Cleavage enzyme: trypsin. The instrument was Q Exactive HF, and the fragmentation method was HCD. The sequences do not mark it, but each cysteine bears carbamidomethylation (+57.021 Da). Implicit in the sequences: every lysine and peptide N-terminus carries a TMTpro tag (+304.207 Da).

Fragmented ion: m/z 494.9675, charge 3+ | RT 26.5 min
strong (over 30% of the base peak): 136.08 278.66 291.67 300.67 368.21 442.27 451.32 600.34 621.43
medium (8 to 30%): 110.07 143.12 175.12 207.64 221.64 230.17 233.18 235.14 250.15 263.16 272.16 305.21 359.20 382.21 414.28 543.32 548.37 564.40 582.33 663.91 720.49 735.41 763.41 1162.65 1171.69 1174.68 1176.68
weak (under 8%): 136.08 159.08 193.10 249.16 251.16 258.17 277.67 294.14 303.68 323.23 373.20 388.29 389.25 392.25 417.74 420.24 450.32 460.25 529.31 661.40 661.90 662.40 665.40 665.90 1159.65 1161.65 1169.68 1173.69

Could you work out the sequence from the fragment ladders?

For precursor m/z 494.9675 and charge 3+: neutral mass 1481.881 Da.

y ladder as read from the C-terminus, with water plus a proton (19.018) as the base:
y1 451.32: +432.30 = K(+304.21)
y2 564.40: +113.08 = L/I
y3 621.43: +57.03 = G
y4 720.49: +99.06 = V
Intact peptide (MH+) less the final y ion: 762.40 = an unresolved gap

Starting from a proton (1.007), the b series reads from the N-terminus:
b1 442.27: +441.26 = H with the terminal +304.21
b2 543.32: +101.05 = T
b3 600.34: +57.02 = G
b4 763.41: +163.07 = Y

Matched peptide: HTGYVGLK. Calculated mass: 1481.885 Da. Note that the steps do not separate L from I.

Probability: 0.99
Assignments:
immonium H	110.07
immonium Y	136.08
internal TG	159.08
b(1)++	221.64
b(2)-H2O++	263.16
b(2)++	272.16
b(3)-H2O++	291.67
b(3)++	300.67
intact tag	305.21
b(4)-H2O++	373.20
b(4)++	382.21
a(1)	414.28
b(1)	442.27
y(1)	451.32
b(6)++	460.25
b(2)	543.32
y(2)	564.40
b(3)-H2O	582.33
b(3)	600.34
y(3)	621.43
y(4)	720.49
a(4)	735.41
b(4)	763.41